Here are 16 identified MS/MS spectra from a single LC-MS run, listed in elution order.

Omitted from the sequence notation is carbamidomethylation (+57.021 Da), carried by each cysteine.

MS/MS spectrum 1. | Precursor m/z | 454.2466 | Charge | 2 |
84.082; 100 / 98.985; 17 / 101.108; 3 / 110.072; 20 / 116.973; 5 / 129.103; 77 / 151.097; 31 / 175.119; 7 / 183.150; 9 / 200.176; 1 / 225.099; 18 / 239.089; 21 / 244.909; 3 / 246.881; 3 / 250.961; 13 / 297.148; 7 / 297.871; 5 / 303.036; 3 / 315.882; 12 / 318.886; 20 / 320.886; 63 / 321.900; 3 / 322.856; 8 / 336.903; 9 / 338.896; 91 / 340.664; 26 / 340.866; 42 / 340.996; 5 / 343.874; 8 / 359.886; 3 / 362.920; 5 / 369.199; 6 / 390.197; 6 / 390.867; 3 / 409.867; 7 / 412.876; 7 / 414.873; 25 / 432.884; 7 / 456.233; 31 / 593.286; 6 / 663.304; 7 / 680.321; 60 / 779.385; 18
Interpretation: KVSHSHGR, very strong
Residues the ladder does not order: H6-G7
Identified fragments:
mz,ion
84.082,immonium K-NH3
101.108,a_1
110.072,immonium H
175.119,y_1
200.176,a_2
297.148,y_5^2+
340.664,y_6^2+
369.199,y_3
390.197,y_7^2+
456.233,y_4
593.286,y_5
663.304,y_6-NH3
680.321,y_6
779.385,y_7

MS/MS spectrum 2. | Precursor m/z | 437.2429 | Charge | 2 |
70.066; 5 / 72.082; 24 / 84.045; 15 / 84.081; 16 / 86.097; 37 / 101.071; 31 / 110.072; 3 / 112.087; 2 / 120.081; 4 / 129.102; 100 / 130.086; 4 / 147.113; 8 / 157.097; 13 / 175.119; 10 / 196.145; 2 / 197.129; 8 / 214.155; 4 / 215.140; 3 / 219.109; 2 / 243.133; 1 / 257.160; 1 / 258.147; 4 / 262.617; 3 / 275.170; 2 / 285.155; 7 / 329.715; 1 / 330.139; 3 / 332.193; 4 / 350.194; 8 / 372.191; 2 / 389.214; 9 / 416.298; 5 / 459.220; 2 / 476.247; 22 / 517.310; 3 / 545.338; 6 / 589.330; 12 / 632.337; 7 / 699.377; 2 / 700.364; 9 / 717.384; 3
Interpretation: GVQLSGGQK, strong; else GVQISGGQK, very weak
The sequence fits with Ile and with Leu.
Residues the ladder does not order: G1-V2
Identified fragments under the best match:
mz,ion
72.082,immonium V
84.045,immonium Q-NH3
84.081,immonium K-NH3
86.097,immonium L/I
101.071,immonium Q
129.102,a_2
130.086,y_1-NH3
147.113,y_1
157.097,b_2
257.160,a_3
258.147,y_2-NH3
275.170,y_2
285.155,b_3
330.139,int(SGGQ)
332.193,y_3
350.194,y_7-H2O^2+
372.191,y_4-NH3
389.214,y_4
459.220,y_5-NH3
476.247,y_5
589.330,y_6
699.377,y_7-H2O
700.364,y_7-NH3
717.384,y_7

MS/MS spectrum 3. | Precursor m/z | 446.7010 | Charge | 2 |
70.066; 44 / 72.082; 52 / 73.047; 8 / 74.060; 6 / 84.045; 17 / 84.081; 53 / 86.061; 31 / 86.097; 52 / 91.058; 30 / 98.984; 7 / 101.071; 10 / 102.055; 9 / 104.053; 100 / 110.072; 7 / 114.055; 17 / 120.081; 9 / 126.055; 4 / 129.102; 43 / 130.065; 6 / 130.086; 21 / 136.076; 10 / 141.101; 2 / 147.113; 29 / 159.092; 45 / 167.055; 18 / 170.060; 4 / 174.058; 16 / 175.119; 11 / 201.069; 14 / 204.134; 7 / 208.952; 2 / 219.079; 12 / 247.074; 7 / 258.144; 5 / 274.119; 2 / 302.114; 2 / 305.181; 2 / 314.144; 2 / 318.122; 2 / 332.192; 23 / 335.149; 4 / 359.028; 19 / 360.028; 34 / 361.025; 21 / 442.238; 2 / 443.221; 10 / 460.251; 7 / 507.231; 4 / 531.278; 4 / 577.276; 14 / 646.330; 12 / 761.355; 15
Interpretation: MDWQGQK, very strong
Residues the ladder does not order: G5-Q6
Identified fragments:
mz,ion
84.045,immonium Q-NH3
84.081,immonium K-NH3
101.071,immonium Q
104.053,immonium M
129.102,y_1-H2O
130.086,y_1-NH3
147.113,y_1
159.092,immonium W
219.079,a_2
247.074,b_2
258.144,y_2-NH3
314.144,int(QGQ)
332.192,y_3
442.238,y_4-H2O
443.221,y_4-NH3
460.251,y_4
646.330,y_5
761.355,y_6

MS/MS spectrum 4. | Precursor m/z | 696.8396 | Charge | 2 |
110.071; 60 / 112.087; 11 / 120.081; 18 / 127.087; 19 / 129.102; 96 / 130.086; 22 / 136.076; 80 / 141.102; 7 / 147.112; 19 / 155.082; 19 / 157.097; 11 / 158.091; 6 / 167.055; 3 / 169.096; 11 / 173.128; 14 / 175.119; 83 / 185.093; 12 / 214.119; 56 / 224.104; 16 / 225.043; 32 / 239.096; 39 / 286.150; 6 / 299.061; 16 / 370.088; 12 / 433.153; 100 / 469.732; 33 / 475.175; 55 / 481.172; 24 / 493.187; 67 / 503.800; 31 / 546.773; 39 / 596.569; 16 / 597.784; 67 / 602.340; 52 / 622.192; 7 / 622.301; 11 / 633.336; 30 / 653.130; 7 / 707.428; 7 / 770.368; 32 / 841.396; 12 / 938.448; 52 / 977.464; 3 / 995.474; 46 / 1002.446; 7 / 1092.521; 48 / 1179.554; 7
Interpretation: VNSPGPASSSNTFK, very strong
Residues the ladder does not order: V1-N2, S8-F13
Identified fragments:
mz,ion
120.081,immonium F
129.102,y_1-H2O
130.086,y_1-NH3
147.112,y_1
214.119,b_2
469.732,y_9^2+
546.773,y_11^2+
770.368,y_7
841.396,y_8
938.448,y_9
977.464,y_10-H2O
995.474,y_10
1092.521,y_11
1179.554,y_12

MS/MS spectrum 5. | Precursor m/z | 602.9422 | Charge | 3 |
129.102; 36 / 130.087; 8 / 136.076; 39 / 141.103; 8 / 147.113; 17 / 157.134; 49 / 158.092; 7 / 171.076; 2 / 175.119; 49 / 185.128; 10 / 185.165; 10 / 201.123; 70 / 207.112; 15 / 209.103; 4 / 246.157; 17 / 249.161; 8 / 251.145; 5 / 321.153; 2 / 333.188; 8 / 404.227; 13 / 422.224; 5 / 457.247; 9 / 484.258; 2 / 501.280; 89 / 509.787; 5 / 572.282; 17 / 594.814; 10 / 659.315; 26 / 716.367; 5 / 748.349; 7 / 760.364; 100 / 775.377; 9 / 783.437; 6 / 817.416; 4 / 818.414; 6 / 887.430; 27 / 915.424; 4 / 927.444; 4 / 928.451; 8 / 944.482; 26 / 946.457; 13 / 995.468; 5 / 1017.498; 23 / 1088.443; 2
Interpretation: DLNM(+15.99)YHAETNTPASAR, very strong
Residues the ladder does not order: D1-M4, Y5-H6, N10-T11
Identified fragments:
mz,ion
136.076,immonium Y
158.092,y_1-NH3
175.119,y_1
201.123,a_2
209.103,int(HA)
246.157,y_2
251.145,y_5^2+
333.188,y_3
404.227,y_4
484.258,y_5-NH3
501.280,y_5
659.315,y_12^2+
716.367,y_7
817.416,y_8
928.451,y_9-H2O
946.457,y_9
1017.498,y_10

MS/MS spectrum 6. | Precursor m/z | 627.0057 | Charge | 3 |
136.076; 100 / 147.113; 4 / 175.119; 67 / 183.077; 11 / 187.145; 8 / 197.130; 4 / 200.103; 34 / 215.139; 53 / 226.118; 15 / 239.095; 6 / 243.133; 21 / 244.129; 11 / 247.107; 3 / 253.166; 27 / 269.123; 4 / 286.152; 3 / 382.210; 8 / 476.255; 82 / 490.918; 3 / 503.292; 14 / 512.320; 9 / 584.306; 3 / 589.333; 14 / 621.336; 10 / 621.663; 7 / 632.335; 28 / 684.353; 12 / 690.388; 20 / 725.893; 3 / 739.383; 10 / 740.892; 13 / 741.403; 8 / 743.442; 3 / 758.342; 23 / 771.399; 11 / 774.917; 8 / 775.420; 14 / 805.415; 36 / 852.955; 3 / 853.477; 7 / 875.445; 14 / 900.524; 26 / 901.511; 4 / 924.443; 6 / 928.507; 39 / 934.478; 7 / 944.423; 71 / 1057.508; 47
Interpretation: LRELISSEYRETVQR, very strong
Residues the ladder does not order: L1-R2, I5-E8, Y9-R10, V13-Q14
Identified fragments:
mz,ion
136.076,immonium Y
175.119,y_1
215.139,int(EL-CO)
243.133,int(EL)
253.166,b_2-NH3
286.152,y_2-NH3
382.210,b_3-NH3
476.255,y_7^2+
503.292,y_4
512.320,b_4
621.336,precursor-NH3^3+
632.335,y_5
684.353,y_11^2+
739.383,b_12^2+
740.892,y_12^2+
771.399,y_6-NH3
805.415,y_13^2+
852.955,b_14^2+
928.507,b_8
934.478,y_7-NH3

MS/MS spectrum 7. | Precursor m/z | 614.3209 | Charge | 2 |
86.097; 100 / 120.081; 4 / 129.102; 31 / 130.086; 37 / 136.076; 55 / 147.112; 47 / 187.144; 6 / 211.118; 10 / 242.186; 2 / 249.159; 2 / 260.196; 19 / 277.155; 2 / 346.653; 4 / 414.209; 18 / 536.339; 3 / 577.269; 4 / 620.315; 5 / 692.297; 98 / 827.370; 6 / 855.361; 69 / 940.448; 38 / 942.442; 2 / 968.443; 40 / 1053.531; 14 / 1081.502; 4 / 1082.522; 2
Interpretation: ARADYDYLIK, very strong
Residues the ladder does not order: A1-D4
Identified fragments:
mz,ion
86.097,immonium L/I
129.102,y_1-H2O
130.086,y_1-NH3
136.076,immonium Y
147.112,y_1
211.118,b_2-NH3
242.186,y_2-H2O
249.159,int(YL-CO)
260.196,y_2
277.155,int(YL)
346.653,b_6^2+
414.209,b_4
536.339,y_4
577.269,b_5
692.297,b_6
827.370,a_7
855.361,b_7
940.448,a_8
968.443,b_8

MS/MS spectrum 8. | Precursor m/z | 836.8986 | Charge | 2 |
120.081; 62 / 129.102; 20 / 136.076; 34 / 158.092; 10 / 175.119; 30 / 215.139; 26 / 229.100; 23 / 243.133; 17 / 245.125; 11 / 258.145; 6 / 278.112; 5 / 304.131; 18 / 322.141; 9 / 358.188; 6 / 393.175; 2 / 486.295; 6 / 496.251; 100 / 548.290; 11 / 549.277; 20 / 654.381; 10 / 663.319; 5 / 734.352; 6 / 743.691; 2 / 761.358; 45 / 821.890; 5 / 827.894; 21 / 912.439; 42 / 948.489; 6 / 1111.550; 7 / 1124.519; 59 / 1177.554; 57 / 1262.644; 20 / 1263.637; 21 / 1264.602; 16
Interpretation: SSFARPDSLTDSFSR, very strong
Residues the ladder does not order: S1-F3, P6-D7, S8-D11, S12-S14
Identified fragments:
mz,ion
120.081,immonium F
158.092,y_1-NH3
175.119,y_1
215.139,int(LT)
245.125,y_2-NH3
304.131,b_3-H2O
322.141,b_3
393.175,b_4
496.251,y_4
549.277,b_5
761.358,b_7
827.894,precursor-H2O^2+
912.439,y_8
1124.519,y_10
1177.554,b_11

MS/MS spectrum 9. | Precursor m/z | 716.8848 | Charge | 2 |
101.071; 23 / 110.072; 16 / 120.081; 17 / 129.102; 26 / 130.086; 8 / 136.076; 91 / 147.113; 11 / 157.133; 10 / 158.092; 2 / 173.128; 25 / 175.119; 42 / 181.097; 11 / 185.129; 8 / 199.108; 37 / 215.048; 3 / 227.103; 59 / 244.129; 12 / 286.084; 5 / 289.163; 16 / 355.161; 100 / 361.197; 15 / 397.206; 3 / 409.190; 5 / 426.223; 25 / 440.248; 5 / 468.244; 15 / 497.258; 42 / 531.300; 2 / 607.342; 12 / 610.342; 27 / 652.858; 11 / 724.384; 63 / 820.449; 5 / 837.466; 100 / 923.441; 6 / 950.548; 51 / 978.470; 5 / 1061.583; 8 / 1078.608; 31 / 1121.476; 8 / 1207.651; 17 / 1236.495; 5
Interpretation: GAPEQILNLAHNR, very strong
Residues the ladder does not order: G1-A2
Identified fragments:
mz,ion
101.071,a_2
110.072,immonium H
157.133,int(LA-CO)
158.092,y_1-NH3
175.119,y_1
185.129,int(LA)
199.108,int(PE-CO)
227.103,int(PE)
289.163,y_2
355.161,b_4
409.190,y_3-NH3
426.223,y_3
468.244,int(PEQI)
497.258,y_4
531.300,y_9-NH3^2+
610.342,y_5
652.858,y_11^2+
724.384,y_6
820.449,y_7-NH3
837.466,y_7
950.548,y_8
1061.583,y_9-NH3
1078.608,y_9
1207.651,y_10

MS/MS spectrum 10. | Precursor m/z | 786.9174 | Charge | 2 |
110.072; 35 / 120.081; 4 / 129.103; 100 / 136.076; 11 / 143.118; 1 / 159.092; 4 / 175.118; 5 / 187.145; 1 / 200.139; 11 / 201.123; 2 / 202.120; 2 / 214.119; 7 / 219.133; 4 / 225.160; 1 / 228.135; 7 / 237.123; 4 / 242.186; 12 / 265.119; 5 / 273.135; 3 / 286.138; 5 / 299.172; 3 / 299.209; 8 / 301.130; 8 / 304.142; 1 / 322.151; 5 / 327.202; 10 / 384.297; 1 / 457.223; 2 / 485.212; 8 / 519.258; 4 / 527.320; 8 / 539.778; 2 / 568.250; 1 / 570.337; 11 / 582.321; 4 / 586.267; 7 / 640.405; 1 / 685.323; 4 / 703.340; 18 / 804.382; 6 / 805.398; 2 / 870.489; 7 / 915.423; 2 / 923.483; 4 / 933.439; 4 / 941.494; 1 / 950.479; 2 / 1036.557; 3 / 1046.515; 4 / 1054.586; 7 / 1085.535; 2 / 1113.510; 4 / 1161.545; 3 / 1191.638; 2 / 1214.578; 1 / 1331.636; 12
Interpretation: LKGLDIETPSHYTV, very strong
Residues the ladder does not order: L1-K2, P9-S10, T13-V14
Identified fragments:
mz,ion
110.072,immonium H
136.076,immonium Y
201.123,y_2-H2O
219.133,y_2
225.160,b_2-NH3
237.123,int(YT-CO)
242.186,b_2
265.119,int(YT)
273.135,int(HY-CO)
286.138,int(GLD)
299.209,b_3
301.130,int(HY)
304.142,int(PSH-H2O)
322.151,int(PSH)
485.212,int(PSHY)
519.258,y_4
527.320,b_5
586.267,int(PSHYT)
640.405,b_6
685.323,y_6-H2O
703.340,y_6
804.382,y_7
870.489,b_8
915.423,y_8-H2O
933.439,y_8
1036.557,b_10-H2O
1046.515,y_9
1054.586,b_10
1161.545,y_10
1191.638,b_11
1331.636,y_12

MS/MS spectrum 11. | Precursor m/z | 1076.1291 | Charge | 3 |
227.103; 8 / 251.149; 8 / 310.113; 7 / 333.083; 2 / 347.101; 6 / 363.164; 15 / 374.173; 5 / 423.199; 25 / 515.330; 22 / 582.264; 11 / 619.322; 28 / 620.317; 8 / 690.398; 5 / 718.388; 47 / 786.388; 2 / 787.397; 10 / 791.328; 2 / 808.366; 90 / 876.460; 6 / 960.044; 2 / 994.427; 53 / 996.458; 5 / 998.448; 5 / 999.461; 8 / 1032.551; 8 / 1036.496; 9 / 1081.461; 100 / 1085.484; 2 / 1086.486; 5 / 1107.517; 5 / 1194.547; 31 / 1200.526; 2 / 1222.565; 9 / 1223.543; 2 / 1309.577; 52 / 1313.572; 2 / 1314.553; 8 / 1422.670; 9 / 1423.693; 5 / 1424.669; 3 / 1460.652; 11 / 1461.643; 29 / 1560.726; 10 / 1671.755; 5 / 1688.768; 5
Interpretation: IHGDPVVSACADSGCDYLDISGEPEFMER, very strong
Residues the ladder does not order: I1-H2, G3-D4, P5-V6, S8-A9, G14-Y17, L18-D19, G22-E23, P24-E25, F26-R29
Identified fragments:
mz,ion
227.103,int(EP)
251.149,b_2
310.113,int(HGD)
333.083,int(GCD)
347.101,int(CAD)
374.173,int(PEF)
423.199,b_4
582.264,y_4
619.322,b_6
690.398,a_7
718.388,b_7
787.397,b_8-H2O
791.328,y_6-NH3
808.366,y_6
876.460,b_9
994.427,y_8
1036.496,b_10
1081.461,y_9
1107.517,b_11
1194.547,y_10
1222.565,b_12
1309.577,b_13
1422.670,y_12

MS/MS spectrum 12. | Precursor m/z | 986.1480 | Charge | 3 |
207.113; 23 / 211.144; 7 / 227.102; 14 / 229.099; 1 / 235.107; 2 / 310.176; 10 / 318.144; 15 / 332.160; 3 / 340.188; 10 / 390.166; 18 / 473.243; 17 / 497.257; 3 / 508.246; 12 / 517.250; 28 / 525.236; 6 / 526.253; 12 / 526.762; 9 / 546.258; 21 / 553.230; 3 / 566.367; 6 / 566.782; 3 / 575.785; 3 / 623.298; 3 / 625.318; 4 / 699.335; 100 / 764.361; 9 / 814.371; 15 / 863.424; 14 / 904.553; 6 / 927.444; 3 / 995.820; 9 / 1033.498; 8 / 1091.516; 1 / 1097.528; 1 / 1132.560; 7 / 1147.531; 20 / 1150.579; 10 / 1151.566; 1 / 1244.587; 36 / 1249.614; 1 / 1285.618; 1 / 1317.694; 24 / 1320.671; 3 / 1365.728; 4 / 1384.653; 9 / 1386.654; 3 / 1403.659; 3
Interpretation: SFPIEGETHVSTVVAGTPGYLDPEYYK, strong
Residues the ladder does not order: S1-F2, I4-V10, S11-T12, V13-T17, G19-Y20, P23-E24, Y26-K27
Identified fragments:
mz,ion
207.113,a_2
211.144,int(PI)
227.102,int(PE)
235.107,b_2
310.176,y_2
318.144,int(PGY)
332.160,b_3
340.188,int(PIE)
390.166,int(PEY)
473.243,y_3
526.253,int(PIEGE)
546.258,int(PGYLD)
553.230,int(PEYY)
699.335,y_5
814.371,y_6
927.444,y_7
1097.528,b_10
1147.531,y_9
1244.587,y_10
1285.618,b_12

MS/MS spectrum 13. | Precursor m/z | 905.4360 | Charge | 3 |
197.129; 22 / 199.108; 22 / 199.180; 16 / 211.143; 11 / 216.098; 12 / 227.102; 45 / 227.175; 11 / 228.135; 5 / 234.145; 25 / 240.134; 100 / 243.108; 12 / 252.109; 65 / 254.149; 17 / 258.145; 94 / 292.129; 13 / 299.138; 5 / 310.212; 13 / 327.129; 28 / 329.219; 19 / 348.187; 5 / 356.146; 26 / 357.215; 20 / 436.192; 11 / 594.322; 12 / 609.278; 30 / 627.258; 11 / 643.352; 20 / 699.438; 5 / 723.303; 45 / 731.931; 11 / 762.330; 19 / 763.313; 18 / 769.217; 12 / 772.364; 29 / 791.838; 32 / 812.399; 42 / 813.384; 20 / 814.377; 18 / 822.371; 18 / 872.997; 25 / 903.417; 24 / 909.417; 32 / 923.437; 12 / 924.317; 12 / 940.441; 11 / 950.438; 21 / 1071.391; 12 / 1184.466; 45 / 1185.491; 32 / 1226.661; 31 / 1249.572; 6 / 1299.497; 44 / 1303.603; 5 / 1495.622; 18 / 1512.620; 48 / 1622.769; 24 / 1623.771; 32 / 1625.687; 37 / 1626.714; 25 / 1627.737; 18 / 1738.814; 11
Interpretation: VSAVLTNGAYLLNVDCDHYFNNSK, strong
Residues the ladder does not order: V1-A3, L5-Y10, N13-V14, C16-D17, Y19-N21, S23-K24
Identified fragments:
mz,ion
234.145,y_2
240.134,b_3-H2O
243.108,int(NGA)
258.145,b_3
292.129,int(GAY)
329.219,a_4
348.187,y_3
357.215,b_4
772.364,y_6
909.417,y_7
1184.466,y_9
1299.497,y_10
1512.620,y_12
1625.687,y_13
1738.814,y_14

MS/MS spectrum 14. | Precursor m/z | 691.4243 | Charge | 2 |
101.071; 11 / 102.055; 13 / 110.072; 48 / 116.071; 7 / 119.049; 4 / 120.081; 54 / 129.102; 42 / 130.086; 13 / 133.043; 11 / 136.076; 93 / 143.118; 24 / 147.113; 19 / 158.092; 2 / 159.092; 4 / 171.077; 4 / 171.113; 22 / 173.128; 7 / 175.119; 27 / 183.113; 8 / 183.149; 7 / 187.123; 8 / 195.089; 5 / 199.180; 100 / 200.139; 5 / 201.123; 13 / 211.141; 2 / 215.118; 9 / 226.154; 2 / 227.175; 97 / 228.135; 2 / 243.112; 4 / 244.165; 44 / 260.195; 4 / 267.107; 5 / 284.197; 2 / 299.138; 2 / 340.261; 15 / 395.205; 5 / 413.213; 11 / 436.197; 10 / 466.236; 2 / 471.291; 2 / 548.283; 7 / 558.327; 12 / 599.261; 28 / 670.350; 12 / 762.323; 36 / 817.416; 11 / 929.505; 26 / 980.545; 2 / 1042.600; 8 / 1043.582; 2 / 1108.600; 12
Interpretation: LLLLGNSLSGGLPK, very strong
Residues the ladder does not order: G5-L8, G10-L12
Identified fragments:
mz,ion
129.102,y_1-H2O
130.086,y_1-NH3
147.113,y_1
199.180,a_2
226.154,y_2-H2O
227.175,b_2
228.135,int(GGL)
244.165,y_2
284.197,int(LLG)
340.261,b_3
471.291,y_5
558.327,y_6
929.505,y_10
1042.600,y_11

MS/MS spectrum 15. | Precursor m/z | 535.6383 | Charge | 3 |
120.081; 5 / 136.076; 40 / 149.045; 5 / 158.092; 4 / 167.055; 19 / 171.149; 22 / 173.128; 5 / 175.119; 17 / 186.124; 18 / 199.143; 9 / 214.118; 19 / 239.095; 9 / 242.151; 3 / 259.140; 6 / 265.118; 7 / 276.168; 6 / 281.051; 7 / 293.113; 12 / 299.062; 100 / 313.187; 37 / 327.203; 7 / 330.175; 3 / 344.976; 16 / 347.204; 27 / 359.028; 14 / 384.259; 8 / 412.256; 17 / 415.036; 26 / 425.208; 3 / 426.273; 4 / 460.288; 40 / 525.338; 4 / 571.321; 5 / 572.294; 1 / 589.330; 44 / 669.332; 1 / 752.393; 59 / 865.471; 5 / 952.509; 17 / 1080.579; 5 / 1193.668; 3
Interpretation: VVNVLQSLYEIATR, very strong
Residues the ladder does not order: none
Identified fragments:
mz,ion
136.076,immonium Y
158.092,y_1-NH3
171.149,a_2
175.119,y_1
186.124,int(VN-CO)
199.143,b_2
214.118,int(VN)
242.151,int(LQ)
259.140,y_2-NH3
265.118,int(YE-CO)
276.168,y_2
293.113,int(YE)
313.187,b_3
327.203,int(NVL)
330.175,y_3-NH3
347.204,y_3
384.259,a_4
412.256,b_4
426.273,int(VNVL)
460.288,y_4
525.338,b_5
571.321,y_5-H2O
589.330,y_5
752.393,y_6
865.471,y_7
952.509,y_8
1080.579,y_9

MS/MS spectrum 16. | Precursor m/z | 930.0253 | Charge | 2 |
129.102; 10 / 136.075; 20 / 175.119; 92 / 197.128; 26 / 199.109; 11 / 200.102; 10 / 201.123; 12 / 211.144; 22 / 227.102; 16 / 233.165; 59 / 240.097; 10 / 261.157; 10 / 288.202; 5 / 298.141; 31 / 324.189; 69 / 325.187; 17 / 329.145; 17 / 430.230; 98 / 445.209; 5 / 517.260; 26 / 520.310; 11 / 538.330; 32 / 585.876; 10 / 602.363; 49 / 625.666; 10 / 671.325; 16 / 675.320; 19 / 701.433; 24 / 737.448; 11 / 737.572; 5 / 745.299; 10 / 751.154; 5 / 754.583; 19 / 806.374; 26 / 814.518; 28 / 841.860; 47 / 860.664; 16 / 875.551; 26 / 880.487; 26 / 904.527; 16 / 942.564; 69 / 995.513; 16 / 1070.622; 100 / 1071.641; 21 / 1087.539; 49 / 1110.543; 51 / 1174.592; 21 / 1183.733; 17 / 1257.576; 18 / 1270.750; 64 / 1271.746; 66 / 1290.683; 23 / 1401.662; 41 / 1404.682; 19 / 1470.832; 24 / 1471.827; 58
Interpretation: FLQAESLQQLVNSLIR, very strong
Residues the ladder does not order: F1-L2, A4-E5, N12-L14
Identified fragments:
mz,ion
175.119,y_1
233.165,a_2
261.157,b_2
288.202,y_2
329.145,int(QAE)
602.363,y_5
701.433,y_6
814.518,y_7
942.564,y_8
1070.622,y_9
1183.733,y_10
1270.750,y_11
1271.746,y_11 M+1
1470.832,y_13

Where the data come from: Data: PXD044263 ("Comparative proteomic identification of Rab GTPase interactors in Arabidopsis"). Derived from Arabidopsis thaliana. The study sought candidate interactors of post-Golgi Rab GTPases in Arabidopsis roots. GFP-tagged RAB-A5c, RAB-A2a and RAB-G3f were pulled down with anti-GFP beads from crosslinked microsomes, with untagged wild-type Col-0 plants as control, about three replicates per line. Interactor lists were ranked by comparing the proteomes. Experimental condition: strain: Col-0; material: roots; treatment: naphthyl acetic acid; dose: 5 µM; time: 3 days after treatment (17 days growth); medium: 0.3x Murashige and Skoog, 1% sucrose, liquid; extract: anti-GFP co-immunoprecipitation of crosslinked microsomes. Proteins were proteolysed with trypsin. Instrument = Q Exactive.